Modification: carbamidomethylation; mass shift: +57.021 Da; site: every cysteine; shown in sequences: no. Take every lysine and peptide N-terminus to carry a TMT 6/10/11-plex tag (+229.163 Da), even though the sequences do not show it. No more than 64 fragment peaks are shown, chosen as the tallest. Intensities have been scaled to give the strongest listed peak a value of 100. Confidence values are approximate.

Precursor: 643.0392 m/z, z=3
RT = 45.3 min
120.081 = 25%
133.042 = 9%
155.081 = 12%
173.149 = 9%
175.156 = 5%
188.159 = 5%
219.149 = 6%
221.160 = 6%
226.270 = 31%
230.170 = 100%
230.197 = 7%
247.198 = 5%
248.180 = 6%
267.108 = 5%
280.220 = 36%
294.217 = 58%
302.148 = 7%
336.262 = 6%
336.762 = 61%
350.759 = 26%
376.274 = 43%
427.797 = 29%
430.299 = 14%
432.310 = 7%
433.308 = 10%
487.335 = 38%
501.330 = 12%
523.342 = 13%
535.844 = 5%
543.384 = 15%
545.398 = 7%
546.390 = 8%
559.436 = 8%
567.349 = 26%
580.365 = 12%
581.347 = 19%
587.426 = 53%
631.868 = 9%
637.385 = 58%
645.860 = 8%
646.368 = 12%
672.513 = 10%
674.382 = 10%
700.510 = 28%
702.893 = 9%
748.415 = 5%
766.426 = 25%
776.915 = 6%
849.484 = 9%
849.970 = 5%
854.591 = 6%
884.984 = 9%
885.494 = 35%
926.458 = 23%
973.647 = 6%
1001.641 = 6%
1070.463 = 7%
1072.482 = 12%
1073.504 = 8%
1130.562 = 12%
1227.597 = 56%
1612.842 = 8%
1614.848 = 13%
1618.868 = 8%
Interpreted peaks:
* 120.081 = Imm-F
* 133.042 = Imm-C(cam)
* 155.081 = PG internal
* 230.170 = cleaved tag
* 294.217 = b1²⁺
* 302.148 = PGF internal
* 350.759 = b2²⁺
* 376.274 = y1
* 427.797 = b4²⁺
* 501.330 = b5²⁺
* 523.342 = y2
* 559.436 = a1
* 580.365 = y3
* 581.347 = b6²⁺
* 587.426 = b1
* 637.385 = y4
* 645.860 = b7²⁺
* 672.513 = a2
* 674.382 = b8²⁺
* 700.510 = b2
* 702.893 = b9²⁺
* 748.415 = y5-H2O
* 766.426 = y5
* 854.591 = b4
* 926.458 = y6
* 1001.641 = b5
* 1130.562 = y8
* 1227.597 = y9
Leading candidate: KIPGFCEGGFK
Confidence: high, 99%
Monoisotopic mass: 1926.1006 Da | Error: -2.5 ppm | From protein: Serine incorporator 3 (SERINC3, Q13530) | Residues: 67-77 | Species: Homo sapiens | Precursor neutral mass: 1926.096 Da

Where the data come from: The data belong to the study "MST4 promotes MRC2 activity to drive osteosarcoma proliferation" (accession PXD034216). The analysed material came from Homo sapiens. The study examines how the kinase MST4 drives osteosarcoma cell proliferation. SaOS-2 osteosarcoma cells overexpressing MST4 were compared with empty-vector control cells (three dish replicates each) by TMT-labelled quantitative proteomics, with follow-up PRM validation and siRNA knockdown of candidate proteins. Sample conditions: strain: SaOS-2; material: osteosarcoma cells; tmt mix: MST4 overexpression and empty vector control, three replicates each. The digest was prepared with trypsin. MS instrument: Orbitrap Fusion | fragmentation: HCD.